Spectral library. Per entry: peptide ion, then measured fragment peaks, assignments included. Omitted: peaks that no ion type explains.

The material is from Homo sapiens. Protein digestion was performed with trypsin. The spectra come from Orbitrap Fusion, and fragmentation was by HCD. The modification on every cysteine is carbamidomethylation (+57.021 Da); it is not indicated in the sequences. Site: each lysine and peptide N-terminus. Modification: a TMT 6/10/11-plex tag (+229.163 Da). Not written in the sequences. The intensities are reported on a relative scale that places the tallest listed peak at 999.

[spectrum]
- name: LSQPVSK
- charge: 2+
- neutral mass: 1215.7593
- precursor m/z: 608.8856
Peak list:
* [216.098, 41] <int. SQ>
* [230.169, 999] <intact tag>
* [315.259, 203] <a(1)>
* [343.253, 310] <b(1)>
* [376.273, 204] <y(1)>
* [402.290, 29] <a(2)>
* [412.278, 32] <b(2)-18>
* [430.285, 235] <b(2)>
* [463.306, 337] <y(2)>
* [530.349, 200] <a(3)>
* [540.333, 84] <b(3)-18>
* [558.342, 384] <b(3)>
* [562.376, 73] <y(3)>
* [599.877, 59] <precursor-18^2>
* [600.376, 85] <precursor-17^2>
* [641.422, 37] <y(4)-18>
* [655.398, 50] <b(4)>
* [659.427, 802] <y(4)>
* [754.472, 89] <b(5)>
* [770.466, 72] <y(5)-17>
* [787.486, 42] <y(5)>
* [874.518, 209] <y(6)>
P(correct): 0.99

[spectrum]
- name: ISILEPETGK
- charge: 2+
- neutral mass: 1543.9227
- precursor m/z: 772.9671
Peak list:
* [230.169, 999] <intact tag>
* [315.258, 76] <a(1)>
* [343.253, 78] <b(1)>
* [376.275, 251] <y(1)>
* [402.290, 24] <a(2)>
* [412.273, 33] <b(2)-18>
* [430.285, 203] <b(2)>
* [433.297, 29] <y(2)>
* [515.373, 17] <a(3)>
* [525.356, 13] <b(3)-18>
* [534.340, 26] <y(3)>
* [543.368, 53] <b(3)>
* [656.453, 41] <b(4)>
* [760.439, 126] <y(5)>
* [785.500, 61] <b(5)>
* [871.458, 16] <y(6)-18>
* [889.478, 19] <y(6)>
* [1002.566, 29] <y(7)>
* [1202.664, 23] <y(9)>
P(correct): 0.99

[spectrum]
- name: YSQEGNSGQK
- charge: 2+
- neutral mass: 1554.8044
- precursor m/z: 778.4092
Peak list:
* [216.097, 22] <int. SQ>
* [230.170, 999] <intact tag>
* [365.238, 173] <a(1)>
* [376.276, 205] <y(1)>
* [393.233, 274] <b(1)>
* [452.269, 45] <a(2)>
* [480.265, 139] <b(2)>
* [487.303, 13] <y(2)-17>
* [504.334, 74] <y(2)>
* [561.355, 144] <y(3)>
* [580.327, 77] <a(3)>
* [608.322, 133] <b(3)>
* [648.385, 101] <y(4)>
* [709.372, 100] <a(4)>
* [737.367, 164] <b(4)>
* [745.402, 23] <y(5)-17>
* [762.426, 56] <y(5)>
* [769.401, 75] <precursor-18^2>
* [769.898, 163] <precursor-17^2>
* [794.390, 59] <b(5)>
* [819.451, 231] <y(6)>
* [908.429, 107] <b(6)>
* [930.479, 26] <y(7)-18>
* [948.492, 112] <y(7)>
* [967.465, 21] <a(7)>
* [995.461, 63] <b(7)>
* [1024.490, 18] <a(8)>
* [1052.487, 67] <b(8)>
* [1058.531, 16] <y(8)-18>
* [1059.532, 33] <y(8)-17>
* [1076.544, 71] <y(8)>
* [1145.575, 17] <y(9)-18>
* [1146.557, 31] <y(9)-17>
* [1152.547, 36] <a(9)>
* [1163.579, 227] <y(9)>
* [1180.540, 99] <b(9)>
P(correct): 0.99

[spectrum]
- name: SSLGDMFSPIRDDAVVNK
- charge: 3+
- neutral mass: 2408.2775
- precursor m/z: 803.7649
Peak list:
* [120.080, 216] <imm. F>
* [230.169, 999] <intact tag>
* [289.205, 122] <a(1)>
* [317.201, 162] <b(1)>
* [376.280, 225] <y(1)>
* [404.233, 199] <b(2)>
* [489.324, 90] <a(3)>
* [490.318, 313] <y(2)>
* [517.317, 110] <b(3)>
* [574.339, 68] <b(4)>
* [589.386, 260] <y(3)>
* [688.461, 108] <y(4)>
* [689.361, 694] <b(5)>
* [710.882, 67] <b(11)^2>
* [721.914, 52] <y(11)^2>
* [759.493, 325] <y(5)>
* [768.387, 104] <b(12)^2>
* [795.436, 40] <y(12)^2>
* [797.765, 77] <precursor-18^3>
* [820.402, 205] <b(6)>
* [825.899, 344] <b(13)^2>
* [860.964, 376] <y(13)^2>
* [874.514, 113] <y(6)>
* [910.956, 89] <b(15)^2>
* [946.978, 111] <y(15)^2>
* [960.486, 46] <b(16)^2>
* [967.469, 169] <b(7)>
* [989.552, 123] <y(7)>
* [1003.518, 67] <y(16)^2>
* [1017.513, 82] <b(17)^2>
* [1026.506, 100] <a(8)>
* [1036.490, 89] <b(8)-18>
* [1047.048, 53] <y(17)^2>
* [1054.509, 223] <b(8)>
* [1264.656, 42] <b(10)>
* [1338.732, 37] <y(10)-17>
* [1721.865, 35] <b(14)>
P(correct): 0.99

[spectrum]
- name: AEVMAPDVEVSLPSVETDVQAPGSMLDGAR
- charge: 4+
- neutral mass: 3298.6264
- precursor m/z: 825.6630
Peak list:
* [175.118, 251] <y(1)>
* [230.170, 473] <intact tag>
* [266.149, 107] <y(5)^2>
* [284.160, 177] <int. PSV>
* [303.177, 457] <y(3)>
* [312.155, 131] <int. PDV>
* [413.203, 146] <int. PSVE>
* [430.247, 75] <b(2)>
* [441.194, 188] <int. PDVE>
* [529.318, 184] <b(3)>
* [629.274, 162] <int. PSVETD>
* [660.356, 387] <b(4)>
* [731.394, 999] <b(5)>
* [806.379, 88] <y(8)>
* [903.432, 671] <y(9)>
* [943.480, 512] <b(7)>
* [974.473, 216] <y(10)>
* [1042.539, 188] <b(8)>
* [1102.525, 153] <y(11)>
* [1171.592, 136] <b(9)>
* [1201.602, 84] <y(12)>
* [1339.670, 109] <b(11)-18>
P(correct): 0.99